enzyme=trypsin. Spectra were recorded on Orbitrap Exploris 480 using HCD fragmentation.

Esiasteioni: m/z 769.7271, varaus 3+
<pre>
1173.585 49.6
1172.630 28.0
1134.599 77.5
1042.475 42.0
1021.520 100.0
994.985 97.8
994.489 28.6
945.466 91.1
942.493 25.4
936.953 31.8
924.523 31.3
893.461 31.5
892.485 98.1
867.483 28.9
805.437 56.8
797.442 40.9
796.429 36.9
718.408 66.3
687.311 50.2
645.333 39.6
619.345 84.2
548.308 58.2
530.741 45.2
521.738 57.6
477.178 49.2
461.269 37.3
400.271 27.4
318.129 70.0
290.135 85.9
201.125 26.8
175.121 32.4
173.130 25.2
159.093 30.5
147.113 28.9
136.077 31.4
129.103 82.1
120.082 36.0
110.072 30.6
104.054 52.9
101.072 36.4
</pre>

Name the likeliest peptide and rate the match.
* NM[Oxidation]TNPISGQTLIESSVASGTVGK 0.99

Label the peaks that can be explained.
101.07 (immonium Q) | 104.05 (immonium M) | 129.10 (y1-H2O) | 147.11 (y1) | 173.13 (IS-CO internal) | 201.13 (IS internal) | 461.27 (y5) | 477.18 (b4) | 548.31 (y6) | 619.35 (y7) | 687.31 (b6) | 718.41 (y8) | 805.44 (y9) | 867.48 (y18++) | 892.49 (y10) | 1021.52 (y11) | 1042.48 (b10-H2O) | 1134.60 (y12)

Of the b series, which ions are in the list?
b4 and b6.

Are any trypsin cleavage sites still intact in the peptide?
None present.